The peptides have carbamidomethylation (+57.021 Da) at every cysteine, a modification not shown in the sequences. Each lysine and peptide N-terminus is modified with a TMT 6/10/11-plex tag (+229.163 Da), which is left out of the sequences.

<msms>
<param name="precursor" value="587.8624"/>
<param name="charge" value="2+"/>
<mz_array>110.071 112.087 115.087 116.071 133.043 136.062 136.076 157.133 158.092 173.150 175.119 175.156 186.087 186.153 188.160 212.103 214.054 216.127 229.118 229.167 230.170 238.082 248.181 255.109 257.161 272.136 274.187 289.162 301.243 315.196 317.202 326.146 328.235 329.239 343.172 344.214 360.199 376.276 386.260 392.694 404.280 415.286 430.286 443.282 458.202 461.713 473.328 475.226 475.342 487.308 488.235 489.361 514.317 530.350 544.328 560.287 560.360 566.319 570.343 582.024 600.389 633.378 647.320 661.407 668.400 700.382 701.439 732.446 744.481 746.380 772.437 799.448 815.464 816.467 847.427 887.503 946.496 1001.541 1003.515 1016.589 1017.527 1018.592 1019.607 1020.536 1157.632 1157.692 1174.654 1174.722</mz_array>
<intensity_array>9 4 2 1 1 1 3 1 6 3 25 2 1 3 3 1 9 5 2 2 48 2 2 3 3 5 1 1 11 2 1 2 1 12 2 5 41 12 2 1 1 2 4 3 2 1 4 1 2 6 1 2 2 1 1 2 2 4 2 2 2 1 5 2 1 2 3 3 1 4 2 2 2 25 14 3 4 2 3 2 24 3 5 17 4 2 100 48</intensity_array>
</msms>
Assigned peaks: 230.17 = tag ion, 344.21 = b1, 376.28 = y1, 415.29 = a2, 443.28 = b2, 475.34 = y2, 514.32 = b3, 661.41 = y4, 700.38 = b5, 732.45 = y5, 799.45 = b6, 1174.72 = parent
Candidates:
* NVAGEVK | highly likely
Modified residues: only the fixed ones
Calculated mass: 1173.7123 Da
Mass error: -1.8 ppm
Share of listed intensity explained: 23%
Bonds covered: 5 of 6
From protein: Peroxidasin homolog (PXDN, Q92626)
Residues: 321-327
Taxon: Homo sapiens
Measured neutral mass: 1173.710 Da

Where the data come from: Sample origin: Homo sapiens. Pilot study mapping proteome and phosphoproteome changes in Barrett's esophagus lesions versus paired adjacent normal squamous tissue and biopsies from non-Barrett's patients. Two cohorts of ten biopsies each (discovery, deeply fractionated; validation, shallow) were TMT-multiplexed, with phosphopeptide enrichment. Experimental condition: material: esophageal biopsy; multiplexed: Barrett's esophagus, paired adjacent normal and non-Barrett's control biopsies. Protease: trypsin. These spectra were measured on Q Exactive HF-X. The peak lists were processed by MaxQuant, which moves fragments of known charge to their 1+ m/z.